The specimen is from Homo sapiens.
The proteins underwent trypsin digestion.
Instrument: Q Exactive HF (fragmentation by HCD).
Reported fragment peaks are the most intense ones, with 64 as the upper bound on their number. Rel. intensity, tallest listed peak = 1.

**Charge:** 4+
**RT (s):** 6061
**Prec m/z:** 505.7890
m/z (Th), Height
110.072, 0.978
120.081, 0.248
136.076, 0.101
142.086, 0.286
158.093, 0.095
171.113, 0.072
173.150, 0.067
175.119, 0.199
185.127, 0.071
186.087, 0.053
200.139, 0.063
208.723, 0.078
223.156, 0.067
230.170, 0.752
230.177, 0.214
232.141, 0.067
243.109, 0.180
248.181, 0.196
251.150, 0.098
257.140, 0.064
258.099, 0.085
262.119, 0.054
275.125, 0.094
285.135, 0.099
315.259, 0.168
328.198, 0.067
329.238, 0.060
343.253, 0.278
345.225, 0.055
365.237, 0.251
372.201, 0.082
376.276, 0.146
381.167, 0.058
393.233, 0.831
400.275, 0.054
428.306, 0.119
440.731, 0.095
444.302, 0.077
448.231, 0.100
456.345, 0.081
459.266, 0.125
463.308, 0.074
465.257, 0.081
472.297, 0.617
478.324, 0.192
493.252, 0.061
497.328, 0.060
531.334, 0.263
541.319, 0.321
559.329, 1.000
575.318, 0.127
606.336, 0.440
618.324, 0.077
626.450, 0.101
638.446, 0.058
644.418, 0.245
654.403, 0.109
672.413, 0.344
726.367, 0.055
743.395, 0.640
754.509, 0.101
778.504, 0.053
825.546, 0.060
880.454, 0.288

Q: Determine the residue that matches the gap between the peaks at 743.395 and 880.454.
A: Gap of 137.059 observed, consistent with residue mass 137.059 for histidine (H).

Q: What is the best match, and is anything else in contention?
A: (+229.16)-IESLIGANLHHFNLGR
Estimated probability: 0.99

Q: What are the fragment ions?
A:
m/z 110.072: imm H
m/z 120.081: imm F
m/z 158.093: y1-NH3
m/z 171.113: internal IG
m/z 175.119: y1
m/z 186.087: internal AN
m/z 223.156: internal LH-CO
m/z 230.170: tag ion
m/z 232.141: y2
m/z 243.109: internal GAN
m/z 251.150: internal LH
m/z 257.140: internal HF-CO
m/z 262.119: internal FN
m/z 275.125: internal HH
m/z 285.135: internal HF
m/z 315.259: a1
m/z 328.198: y3-NH3
m/z 343.253: b1
m/z 345.225: y3
m/z 372.201: y6^2+
m/z 440.731: y7^2+
m/z 444.302: a2
m/z 459.266: y4
m/z 472.297: b2
m/z 531.334: a3
m/z 541.319: b3-H2O
m/z 559.329: b3
m/z 606.336: y5
m/z 618.324: y11^2+
m/z 644.418: a4
m/z 654.403: b4-H2O
m/z 672.413: b4
m/z 726.367: y6-NH3
m/z 743.395: y6
m/z 880.454: y7